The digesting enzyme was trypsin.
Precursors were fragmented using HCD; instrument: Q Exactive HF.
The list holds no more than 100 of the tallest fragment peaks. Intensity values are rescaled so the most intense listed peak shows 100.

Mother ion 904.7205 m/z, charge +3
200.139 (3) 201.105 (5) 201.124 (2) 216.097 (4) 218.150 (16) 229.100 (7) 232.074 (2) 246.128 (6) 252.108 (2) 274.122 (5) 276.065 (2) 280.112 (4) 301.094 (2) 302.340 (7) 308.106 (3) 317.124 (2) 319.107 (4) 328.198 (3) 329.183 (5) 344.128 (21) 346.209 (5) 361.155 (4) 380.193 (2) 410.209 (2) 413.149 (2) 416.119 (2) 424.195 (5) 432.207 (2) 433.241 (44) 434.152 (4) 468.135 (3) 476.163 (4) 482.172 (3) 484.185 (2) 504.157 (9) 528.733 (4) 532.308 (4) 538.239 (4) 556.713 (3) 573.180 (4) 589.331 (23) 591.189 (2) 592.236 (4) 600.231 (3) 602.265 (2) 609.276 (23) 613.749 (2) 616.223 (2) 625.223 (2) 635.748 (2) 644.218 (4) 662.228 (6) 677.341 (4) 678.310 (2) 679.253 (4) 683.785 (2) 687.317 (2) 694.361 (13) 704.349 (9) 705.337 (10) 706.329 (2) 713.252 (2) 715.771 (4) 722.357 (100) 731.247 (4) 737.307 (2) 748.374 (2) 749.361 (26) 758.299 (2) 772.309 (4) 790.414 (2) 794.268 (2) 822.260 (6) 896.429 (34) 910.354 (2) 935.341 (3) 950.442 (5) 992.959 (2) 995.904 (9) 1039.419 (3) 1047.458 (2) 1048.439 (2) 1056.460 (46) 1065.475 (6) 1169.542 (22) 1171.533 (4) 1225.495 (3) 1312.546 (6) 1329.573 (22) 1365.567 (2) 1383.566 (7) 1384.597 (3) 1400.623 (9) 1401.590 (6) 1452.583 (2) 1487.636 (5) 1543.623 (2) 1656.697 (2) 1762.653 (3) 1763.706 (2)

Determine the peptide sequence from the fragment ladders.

With a charge of 3+, the precursor at m/z 904.7205 amounts to 2711.140 Da as a neutral molecule.

Reading from the C-terminal end, the y series starts at water plus a proton (19.018):
y2 218.150: +199.132 = a gap (could be A + K, in either order)
y3 346.209: +128.059 = Q
y4 433.241: +87.032 = S
y5 532.308: +99.067 = V
y6 589.331: +57.023 = G
y7 749.361: +160.030 = C(+57.02)
y8 896.429: +147.068 = F
y9 1056.460: +160.031 = C(+57.02)
y10 1169.542: +113.082 = L/I
y11 1329.573: +160.031 = C(+57.02)
y12 1400.623: +71.050 = A
y13 1487.636: +87.013 = S
Going from the last y ion to the whole peptide (MH+): 1224.51 = an unread stretch

b ions in order from the N-terminus, measured from a proton (1.007):
b? 216.097: +215.090 = a gap (could be N + T, or Q + S, in either order)
b? 424.195: +208.098 = a gap (could be A + H, in either order)
b? 538.239: +114.044 = N
b? 609.276: +71.037 = A
b? 722.357: +113.081 = L/I
b? 950.442: +228.085 = a gap (could be M + P, or N + N, in either order)
b? 1065.475: +115.033 = D
b? 1225.495: +160.020 = C(+57.02)
b? 1312.546: +87.051 = S
b? 1383.566: +71.020 = A
b? 1656.697: +273.131 = a gap (could be C(+57.02) + L/I, or S + W, in either order)

Reading, N- to C-terminus: <215.090><208.098>NAL<228.085>DC[Carbamidomethyl]SAC[Carbamidomethyl]LC[Carbamidomethyl]FC[Carbamidomethyl]GVSQ<199.132> (unresolved stretches are given as masses). L = Leu or Ile.

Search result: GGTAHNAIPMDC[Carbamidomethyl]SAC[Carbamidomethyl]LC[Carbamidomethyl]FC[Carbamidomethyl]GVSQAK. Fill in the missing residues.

GGT weighs 215.091, for the gap of 215.090.
AH weighs 208.096, for the gap of 208.098.
PM weighs 228.093, for the gap of 228.085.
AK weighs 199.132, for the gap of 199.132.
Peptide mass: 2711.138 Da (calculated).

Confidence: 99%
Fragment ions: {"y2 +AK": 218.15, "y3 +Q": 346.21, "y4 +S": 433.24, "y5 +V": 532.31, "y6 +G": 589.33, "y7 +C[Carbamidomethyl]": 749.36, "y8 +F": 896.43, "y9 +C[Carbamidomethyl]": 1056.46, "y9²⁺": 528.73, "y10 +L": 1169.54, "y11 +C[Carbamidomethyl]": 1329.57, "y12 +A": 1400.62, "y13 +S": 1487.64, "y17²⁺": 995.90, "b3 +GGT": 216.10, "b5 +AH": 424.20, "b6 +N": 538.24, "b7 +A": 609.28, "b8 +I": 722.36, "b9²⁺ +P": 410.21, "b10 +M": 950.44, "b11 +D": 1065.48, "b12 +C[Carbamidomethyl]": 1225.50, "b13 +S": 1312.55, "b14 +A": 1383.57, "b15 +C[Carbamidomethyl]": 1543.62, "b15²⁺": 772.31, "b16 +L": 1656.70, "y2-H2O": 200.14, "y2-NH3": 201.12, "y3-H2O": 328.20, "y3-NH3": 329.18, "b8-H2O": 704.35, "b8-NH3": 705.34, "b11-H2O": 1047.46, "b11-NH3": 1048.44, "b14-H2O": 1365.57, "b14-NH3²⁺": 683.79, "a8": 694.36, "internal-PM-CO": 201.11, "internal-PM": 229.10, "internal-AC[Carbamidomethyl]": 232.07, "internal-C[Carbamidomethyl]L-CO": 246.13, "internal-HN": 252.11, "internal-C[Carbamidomethyl]L": 274.12, "internal-DC[Carbamidomethyl]": 276.07, "internal-C[Carbamidomethyl]F-CO": 280.11, "internal-C[Carbamidomethyl]SA-H2O": 301.09, "internal-C[Carbamidomethyl]F": 308.11, "internal-C[Carbamidomethyl]SA": 319.11, "internal-PMD": 344.13, "internal-C[Carbamidomethyl]LC[Carbamidomethyl]": 434.15, "internal-C[Carbamidomethyl]FC[Carbamidomethyl]": 468.14, "internal-PMDC[Carbamidomethyl]": 504.16, "internal-PMDC[Carbamidomethyl]S": 591.19, "internal-PMDC[Carbamidomethyl]SA": 662.23}